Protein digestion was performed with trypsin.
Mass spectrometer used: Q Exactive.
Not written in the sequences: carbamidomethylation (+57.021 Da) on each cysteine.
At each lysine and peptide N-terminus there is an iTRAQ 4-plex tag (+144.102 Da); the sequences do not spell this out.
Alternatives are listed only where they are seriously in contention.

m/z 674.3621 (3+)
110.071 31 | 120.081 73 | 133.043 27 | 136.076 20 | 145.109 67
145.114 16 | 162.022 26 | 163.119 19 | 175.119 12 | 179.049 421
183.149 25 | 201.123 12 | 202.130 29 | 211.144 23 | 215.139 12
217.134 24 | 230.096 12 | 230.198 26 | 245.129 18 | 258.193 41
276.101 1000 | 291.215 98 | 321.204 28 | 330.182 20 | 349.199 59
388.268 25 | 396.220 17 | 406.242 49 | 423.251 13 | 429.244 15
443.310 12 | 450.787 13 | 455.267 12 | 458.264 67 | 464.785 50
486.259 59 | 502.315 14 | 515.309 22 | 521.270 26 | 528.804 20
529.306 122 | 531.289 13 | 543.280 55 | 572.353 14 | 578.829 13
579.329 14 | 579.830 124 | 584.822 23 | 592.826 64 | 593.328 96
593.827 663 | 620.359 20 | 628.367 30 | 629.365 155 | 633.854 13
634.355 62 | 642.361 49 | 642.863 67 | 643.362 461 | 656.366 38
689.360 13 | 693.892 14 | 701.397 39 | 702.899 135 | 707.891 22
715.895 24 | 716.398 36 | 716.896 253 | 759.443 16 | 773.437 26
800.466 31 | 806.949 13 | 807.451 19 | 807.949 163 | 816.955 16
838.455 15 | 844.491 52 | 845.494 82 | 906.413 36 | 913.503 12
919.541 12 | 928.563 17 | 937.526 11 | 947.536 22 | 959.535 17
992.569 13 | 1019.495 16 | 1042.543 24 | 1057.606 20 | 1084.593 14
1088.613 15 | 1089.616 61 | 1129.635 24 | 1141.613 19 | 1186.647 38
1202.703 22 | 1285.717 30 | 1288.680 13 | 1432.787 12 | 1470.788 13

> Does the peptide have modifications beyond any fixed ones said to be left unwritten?
The answer is no.

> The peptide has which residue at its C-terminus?
Cysteine, C.

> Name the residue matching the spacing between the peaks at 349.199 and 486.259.
Difference 137.060, in line with histidine (H) (residue mass 137.059).

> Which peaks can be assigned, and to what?
y1: 179.05
y2: 276.10
b1: 202.13
b2: 349.20
b3: 486.26
b4: 543.28
b5: 656.37
b6: 928.56
b6 2+: 464.79
b7: 1057.61
b7 2+: 529.31
b8: 1186.65
b8 2+: 593.83
b9: 1285.72
b9 2+: 643.36
b10: 1432.79
b10 2+: 716.90
b11 2+: 773.44
b12 2+: 816.96
b8-H2O 2+: 584.82
b9-H2O 2+: 634.36
b10-H2O 2+: 707.89
b12-H2O 2+: 807.95
b14-NH3 2+: 913.50
a2: 321.20
a3: 458.26
a5: 628.37
internal-IP-CO: 183.15
internal-LS: 201.12
internal-IP: 211.14
internal-GIK: 443.31
internal-KEE: 531.29
internal-GIKE: 572.35
imm(H): 110.07
imm(F): 120.08
imm(C(cam)): 133.04
whole tag: 145.11

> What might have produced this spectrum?
GFHGIKEEVFLSIPC - confident

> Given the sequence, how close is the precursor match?
The error is -2.5 ppm, given a calculated m/z of 674.3638.